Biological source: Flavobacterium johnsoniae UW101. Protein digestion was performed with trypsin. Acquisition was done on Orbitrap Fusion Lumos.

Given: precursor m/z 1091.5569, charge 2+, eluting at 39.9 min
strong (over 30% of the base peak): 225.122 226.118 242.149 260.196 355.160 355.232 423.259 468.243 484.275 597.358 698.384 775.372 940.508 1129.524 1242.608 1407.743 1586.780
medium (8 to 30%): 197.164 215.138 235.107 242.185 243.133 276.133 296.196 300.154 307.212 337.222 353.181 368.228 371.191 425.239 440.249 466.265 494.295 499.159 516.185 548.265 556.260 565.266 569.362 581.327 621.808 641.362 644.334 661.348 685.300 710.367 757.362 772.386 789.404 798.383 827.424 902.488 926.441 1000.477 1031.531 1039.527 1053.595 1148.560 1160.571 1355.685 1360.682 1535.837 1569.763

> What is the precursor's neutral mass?
2181.099 Da, i.e. (m/z − 1.00728) × 2.

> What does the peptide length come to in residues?
A total of 20 residues.

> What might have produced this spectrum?
KIGNSGSMPQEIIEGFAYLK
Chance of being right: 99%

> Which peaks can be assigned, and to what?
260.196 [y2], 423.259 [y3], 494.295 [y4], 641.362 [y5], 698.384 [y6], 827.424 [y7], 940.508 [y8], 1053.595 [y9], 1407.743 [y12], 242.185 [b2], 644.334 [b7], 775.372 [b8], 1000.477 [b10], 1129.524 [b11], 565.266 [b11++], 1242.608 [b12], 621.808 [b12++], 1355.685 [b13], 757.362 [b8-H2O], 556.260 [b11-H2O++], 276.133 [int. GFA], 300.154 [int. IEG], 353.181 [int. QEI-H2O], 355.160 [int. PQE], 371.191 [int. QEI], 468.243 [int. PQEI], 484.275 [int. QEII], 581.327 [int. PQEII], 710.367 [int. PQEIIE]

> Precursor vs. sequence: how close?
Theoretical m/z 1091.5643; mass error -6.8 ppm.

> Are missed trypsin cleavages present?
Count: 1. Location: after K1.

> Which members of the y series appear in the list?
y2, y3, y4, y5, y6, y7, y8, y9 and y12.